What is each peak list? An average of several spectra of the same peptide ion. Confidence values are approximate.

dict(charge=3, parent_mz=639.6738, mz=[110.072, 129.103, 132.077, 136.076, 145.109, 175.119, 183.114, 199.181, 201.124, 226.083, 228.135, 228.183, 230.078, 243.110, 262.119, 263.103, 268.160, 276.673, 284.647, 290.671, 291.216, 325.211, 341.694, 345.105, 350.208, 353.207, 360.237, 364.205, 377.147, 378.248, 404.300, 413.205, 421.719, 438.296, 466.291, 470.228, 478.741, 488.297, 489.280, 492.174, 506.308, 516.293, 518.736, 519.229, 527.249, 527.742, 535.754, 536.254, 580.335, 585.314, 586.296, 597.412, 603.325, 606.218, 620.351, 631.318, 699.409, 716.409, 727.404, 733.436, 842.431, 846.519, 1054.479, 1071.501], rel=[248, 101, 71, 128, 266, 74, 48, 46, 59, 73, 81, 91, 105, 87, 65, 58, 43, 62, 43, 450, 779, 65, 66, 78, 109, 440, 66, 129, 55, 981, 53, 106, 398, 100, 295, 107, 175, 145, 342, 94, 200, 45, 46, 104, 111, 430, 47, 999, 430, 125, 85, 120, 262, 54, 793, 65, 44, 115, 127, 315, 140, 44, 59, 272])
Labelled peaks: 536.254 b8++, 378.248 y2, 620.351 y4, 291.216 y1, 290.671 b4++, 353.207 b2, 580.335 b4, 527.742 b8-NH3++, 421.719 b6++, 489.280 y3-NH3, 733.436 y5, 466.291 b3, 1071.501 b8, 145.109 tag ion, 603.325 y4-NH3, 110.072 immonium H, 506.308 y3, 478.741 b7++, 488.297 y3-H2O, 842.431 b6, 364.205 b5++, 727.404 b5, 716.409 y5-NH3, 527.249 b8-H2O++, 470.228 b7-NH3++, 413.205 b6-NH3++, 230.078 int(DN), 438.296 a3, 492.174 int(FDND), 243.110 int(NQ), 228.135 int(LN), 345.105 int(DND), 360.237 y2-H2O, 262.119 int(NF), 325.211 a2, 1054.479 b8-NH3, 263.103 int(FD), 377.147 int(NFD), 846.519 y6, 699.409 a5
Top candidate: [+144.1021]-AHLNFDNDLLNQSK[+144.1021]
How sure: high
Competing matches: none found
Matched intensity: 85%; Cleavages seen: 12 of 13; Residues the ladder does not order: A1-H2

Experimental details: In terms of species, the sample is from Plasmodium falciparum. Fragmentation: HCD.